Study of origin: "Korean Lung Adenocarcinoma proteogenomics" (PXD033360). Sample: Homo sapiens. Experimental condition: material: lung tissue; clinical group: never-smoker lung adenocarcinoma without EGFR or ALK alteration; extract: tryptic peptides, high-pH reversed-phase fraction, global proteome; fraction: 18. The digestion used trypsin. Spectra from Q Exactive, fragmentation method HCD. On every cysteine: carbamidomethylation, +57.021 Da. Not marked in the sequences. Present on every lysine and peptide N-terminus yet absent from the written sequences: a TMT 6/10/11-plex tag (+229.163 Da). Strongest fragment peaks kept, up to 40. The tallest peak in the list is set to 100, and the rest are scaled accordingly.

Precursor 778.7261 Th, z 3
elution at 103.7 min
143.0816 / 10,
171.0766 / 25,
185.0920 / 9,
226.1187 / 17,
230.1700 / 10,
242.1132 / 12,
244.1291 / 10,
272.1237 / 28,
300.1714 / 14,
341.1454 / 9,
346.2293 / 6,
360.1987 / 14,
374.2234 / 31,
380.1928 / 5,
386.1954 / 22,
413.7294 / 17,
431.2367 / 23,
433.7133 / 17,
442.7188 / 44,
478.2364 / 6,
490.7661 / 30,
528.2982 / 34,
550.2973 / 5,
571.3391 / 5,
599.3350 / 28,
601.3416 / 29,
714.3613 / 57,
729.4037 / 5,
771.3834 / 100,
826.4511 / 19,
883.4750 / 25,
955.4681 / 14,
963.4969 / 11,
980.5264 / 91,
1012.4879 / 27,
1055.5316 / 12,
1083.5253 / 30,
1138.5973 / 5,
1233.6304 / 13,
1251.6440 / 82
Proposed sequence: GSPGADGP(+15.99)AGAP(+15.99)GTPGPQGIAGQR
Estimated probability: 75%
Precursor neutral mass: 2333.156 Da
Peak identities: y3 360.1987 | y4 431.2367 | y6 601.3416 | y7 729.4037 | y8 826.4511 | y8(2+) 413.7294 | y9 883.4750 | y10 980.5264 | y10(2+) 490.7661 | y12 1138.5973 | y13 1251.6440 | b2 374.2234 | b4 528.2982 | b5 599.3350 | b6 714.3613 | b7 771.3834 | b9 955.4681 | b10 1012.4879 | b11 1083.5253 | y10-17 963.4969 | y13-18 1233.6304 | a2 346.2293 | a5 571.3391 | a11 1055.5316 | internal-GP(+15.99)-28 143.0816 | internal-GP(+15.99) 171.0766 | internal-SP 185.0920 | internal-PQ 226.1187 | internal-SPG 242.1132 | internal-P(+15.99)GT 272.1237 | internal-PGAD 341.1454 | internal-PGPQ 380.1928 | internal-PGPQGI 550.2973 | tag ion 230.1700